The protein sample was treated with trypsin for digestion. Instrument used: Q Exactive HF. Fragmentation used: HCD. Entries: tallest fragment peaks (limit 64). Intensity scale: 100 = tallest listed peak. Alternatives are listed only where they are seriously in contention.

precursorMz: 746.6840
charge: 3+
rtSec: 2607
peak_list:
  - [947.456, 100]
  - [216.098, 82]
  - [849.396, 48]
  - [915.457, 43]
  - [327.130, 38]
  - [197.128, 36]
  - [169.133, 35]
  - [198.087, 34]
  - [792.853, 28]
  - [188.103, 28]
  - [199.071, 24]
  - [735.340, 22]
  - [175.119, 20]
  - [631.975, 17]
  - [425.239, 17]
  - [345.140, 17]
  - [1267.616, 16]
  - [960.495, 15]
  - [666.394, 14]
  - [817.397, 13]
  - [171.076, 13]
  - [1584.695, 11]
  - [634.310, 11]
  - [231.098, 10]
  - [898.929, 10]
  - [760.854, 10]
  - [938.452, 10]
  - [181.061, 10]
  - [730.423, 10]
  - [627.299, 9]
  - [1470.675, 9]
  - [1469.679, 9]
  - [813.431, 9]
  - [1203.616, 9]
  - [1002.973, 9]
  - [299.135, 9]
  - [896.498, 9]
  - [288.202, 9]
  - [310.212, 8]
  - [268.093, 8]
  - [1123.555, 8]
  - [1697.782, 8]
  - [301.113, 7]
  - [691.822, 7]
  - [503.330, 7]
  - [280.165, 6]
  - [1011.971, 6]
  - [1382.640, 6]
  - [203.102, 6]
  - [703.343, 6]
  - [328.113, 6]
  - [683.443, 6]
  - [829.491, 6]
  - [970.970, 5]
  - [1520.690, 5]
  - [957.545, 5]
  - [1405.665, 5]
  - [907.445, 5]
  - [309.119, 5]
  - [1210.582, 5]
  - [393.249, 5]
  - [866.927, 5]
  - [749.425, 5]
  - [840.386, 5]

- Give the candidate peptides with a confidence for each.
  NTEPVLDSDGSYFM[+15.9949]YSKLR
Conf.: very high

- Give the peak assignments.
  int PV-CO 169.133, y1 175.119, a2 188.103, int PV 197.128, b2-H2O 198.087, b2-NH3 199.071, int TE-CO 203.102, b2 216.098, int TE 231.098, y2 288.202, int PVL 310.212, b3-H2O 327.130, b3-NH3 328.113, b3 345.140, int PVLD 425.239, y4 503.330, int PVLDSD 627.299, y16³⁺ 631.975, y10²⁺ 634.310, y5 666.394, y11²⁺ 691.822, y12-CH4SO²⁺ 703.343, y12²⁺ 735.340, y6-CH4SO 749.425, y13-CH4SO²⁺ 760.854, y13²⁺ 792.853, y6 813.431, y14-CH4SO²⁺ 817.397, y14-H2O²⁺ 840.386, y14²⁺ 849.396, y15-CH4SO²⁺ 866.927, y7-CH4SO 896.498, y15²⁺ 898.929, y16-CH4SO²⁺ 915.457, y16-H2O²⁺ 938.452, y16²⁺ 947.456, y7 960.495, y17-H2O²⁺ 1002.973, y17²⁺ 1011.971, y8 1123.555, y10-CH4SO 1203.616, y9 1210.582, y10 1267.616, y11 1382.640, y12-CH4SO 1405.665, y12 1469.679, y12 iso1 1470.675, y13 1584.695, y14 1697.782